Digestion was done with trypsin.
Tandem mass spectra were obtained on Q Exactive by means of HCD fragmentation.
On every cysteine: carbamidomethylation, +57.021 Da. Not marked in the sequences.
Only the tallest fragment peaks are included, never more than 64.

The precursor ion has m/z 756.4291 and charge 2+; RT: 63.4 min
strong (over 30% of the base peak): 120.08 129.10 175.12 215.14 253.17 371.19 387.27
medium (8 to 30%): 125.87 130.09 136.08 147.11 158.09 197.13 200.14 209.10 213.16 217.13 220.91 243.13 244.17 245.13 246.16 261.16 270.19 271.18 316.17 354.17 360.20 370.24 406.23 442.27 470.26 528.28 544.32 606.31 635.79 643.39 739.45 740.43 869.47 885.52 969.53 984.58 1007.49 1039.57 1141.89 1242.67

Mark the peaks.
y1 +R (175.12); y2 +A (246.16); y3 +N (360.20); y5 +AI (544.32); y6 +V (643.39); y8 +EI (885.52); y9 +V (984.58); y11 +EE (1242.67); b2 +LR (270.19); b4 +EE (528.28); b7 +VEI (869.47); b9 +VA (1039.57); y1-NH3 (158.09); y7-NH3 (739.45); b2-NH3 (253.17)

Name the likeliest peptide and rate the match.
LREEVEIVAINAR (99%)

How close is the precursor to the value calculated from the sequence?
Using the theoretical m/z of 756.4306, one obtains an error of -2.0 ppm.

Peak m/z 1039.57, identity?
Ion: b9. m/z: 1039.57. Corresponds to the first 9 residues (LREEVEIVA), charge 1+.

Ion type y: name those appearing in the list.
y1, y2, y3, y5, y6, y8, y9 and y11.

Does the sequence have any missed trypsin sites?
The sequence shows 1: after R2.